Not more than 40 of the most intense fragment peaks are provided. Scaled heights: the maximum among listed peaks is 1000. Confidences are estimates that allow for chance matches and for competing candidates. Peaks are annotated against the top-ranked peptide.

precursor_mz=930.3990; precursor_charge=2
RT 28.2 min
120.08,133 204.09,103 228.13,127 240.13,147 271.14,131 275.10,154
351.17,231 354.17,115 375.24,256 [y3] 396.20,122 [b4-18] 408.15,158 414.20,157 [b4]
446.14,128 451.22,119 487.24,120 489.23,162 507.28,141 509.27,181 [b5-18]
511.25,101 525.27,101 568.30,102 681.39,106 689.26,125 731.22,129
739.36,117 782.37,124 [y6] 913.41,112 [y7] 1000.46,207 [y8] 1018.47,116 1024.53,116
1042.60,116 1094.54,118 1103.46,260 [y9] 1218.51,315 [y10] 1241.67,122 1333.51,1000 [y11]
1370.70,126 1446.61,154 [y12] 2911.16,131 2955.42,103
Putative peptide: EGLNLDDCSMYEDISR, probability 0.90
Elemental formula: C75H118N20O31S2
Calculated mass: 1858.7713 Da
Explained intensity: 44%
Bonds covered: 8 of 15
Organism: Homo sapiens

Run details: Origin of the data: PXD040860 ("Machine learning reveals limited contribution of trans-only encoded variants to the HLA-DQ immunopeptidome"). The sample was obtained from Homo sapiens. Conditions of this sample: run type: fraction series; strain: IHW09013; material: HLA-homozygous B lymphoblastoid cells; medium: RPMI with 15% fetal bovine serum and sodium pyruvate; extract: HLA-DQ-bound peptides (SPVL3 antibody affinity eluate); fraction: RP-HPLC fraction 23. The peptides under study were measured in the absence of a protease digestion step. Instrument = TripleTOF 5600.